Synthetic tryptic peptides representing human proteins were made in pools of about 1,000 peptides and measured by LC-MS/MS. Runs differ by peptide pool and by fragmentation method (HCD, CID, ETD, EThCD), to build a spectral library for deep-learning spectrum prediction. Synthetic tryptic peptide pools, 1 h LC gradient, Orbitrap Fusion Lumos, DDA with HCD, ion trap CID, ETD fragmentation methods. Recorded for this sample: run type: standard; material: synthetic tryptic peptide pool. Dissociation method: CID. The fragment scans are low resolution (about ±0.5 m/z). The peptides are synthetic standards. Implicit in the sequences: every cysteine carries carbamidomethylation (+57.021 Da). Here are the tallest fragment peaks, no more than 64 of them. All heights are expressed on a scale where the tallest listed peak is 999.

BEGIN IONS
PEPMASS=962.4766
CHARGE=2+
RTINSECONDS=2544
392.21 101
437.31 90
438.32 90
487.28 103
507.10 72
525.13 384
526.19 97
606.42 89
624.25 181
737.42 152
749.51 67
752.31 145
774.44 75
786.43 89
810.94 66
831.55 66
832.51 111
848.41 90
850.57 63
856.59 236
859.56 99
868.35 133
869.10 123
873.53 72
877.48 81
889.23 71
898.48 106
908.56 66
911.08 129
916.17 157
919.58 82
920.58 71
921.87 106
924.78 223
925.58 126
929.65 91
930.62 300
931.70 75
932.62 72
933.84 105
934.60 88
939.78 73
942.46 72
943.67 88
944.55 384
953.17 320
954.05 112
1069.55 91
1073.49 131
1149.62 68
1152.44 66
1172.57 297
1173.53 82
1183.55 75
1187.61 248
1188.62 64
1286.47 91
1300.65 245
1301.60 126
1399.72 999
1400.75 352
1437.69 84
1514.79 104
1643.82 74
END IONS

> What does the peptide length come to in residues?
The peptide has 17 residues.

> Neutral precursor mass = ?
Subtract 1.00728 from the m/z and multiply the result by 2: 1922.939 Da.

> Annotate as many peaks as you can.
- 525.13: y4
- 624.25: y5 +V
- 737.42: y6 +L
- 850.57: y7 +I
- 877.48: y15++
- 832.51: b8
- 1187.61: b11 +KNI
- 1300.65: b12 +L
- 1399.72: b13 +V
- 1514.79: b14 +D
- 1643.82: b15 +E
- 507.10: y4-H2O
- 942.46: b9-H2O
- 953.17: precursor-H2O++
- 526.19: y4 M+1
- 1188.62: b11 M+1
- 1301.60: b12 M+1
- 1400.75: b13 M+1

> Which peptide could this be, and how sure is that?
AVVESQAFKNILVDEM[+15.9949]D, 99%